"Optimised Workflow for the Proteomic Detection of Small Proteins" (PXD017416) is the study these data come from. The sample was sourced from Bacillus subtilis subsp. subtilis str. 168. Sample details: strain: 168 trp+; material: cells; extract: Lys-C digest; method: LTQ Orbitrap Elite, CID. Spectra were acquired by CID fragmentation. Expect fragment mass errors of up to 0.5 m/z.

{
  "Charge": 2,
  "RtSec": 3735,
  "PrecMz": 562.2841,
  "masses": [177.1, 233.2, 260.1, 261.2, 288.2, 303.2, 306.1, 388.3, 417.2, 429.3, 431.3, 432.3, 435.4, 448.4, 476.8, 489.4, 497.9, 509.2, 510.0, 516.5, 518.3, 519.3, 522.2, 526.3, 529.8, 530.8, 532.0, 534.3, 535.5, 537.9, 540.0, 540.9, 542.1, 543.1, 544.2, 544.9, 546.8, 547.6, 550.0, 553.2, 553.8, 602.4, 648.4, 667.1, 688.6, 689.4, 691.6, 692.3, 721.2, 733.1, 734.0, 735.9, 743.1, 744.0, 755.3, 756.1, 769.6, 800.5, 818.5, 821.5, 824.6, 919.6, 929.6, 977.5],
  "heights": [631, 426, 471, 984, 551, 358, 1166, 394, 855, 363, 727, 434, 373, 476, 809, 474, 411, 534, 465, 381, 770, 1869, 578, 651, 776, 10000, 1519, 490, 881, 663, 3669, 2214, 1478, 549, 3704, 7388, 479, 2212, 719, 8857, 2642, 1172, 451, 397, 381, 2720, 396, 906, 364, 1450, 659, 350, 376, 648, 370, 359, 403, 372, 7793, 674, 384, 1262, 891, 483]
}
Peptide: (+57.02)-FTESGLEGVK 80%
Measured neutral mass: 1122.554 Da
Labelled peaks: precursor-H2O++ (553.2), y8 (818.5), y7 (689.4), y9 (919.6), y6 (602.4), b2 (306.1), b6 (692.3), b3-H2O (417.2), b7 (821.5), a1 (177.1), b4 (522.2), b2-H2O (288.2), b9 (977.5), y4 (432.3), y8-H2O (800.5), y3 (303.2)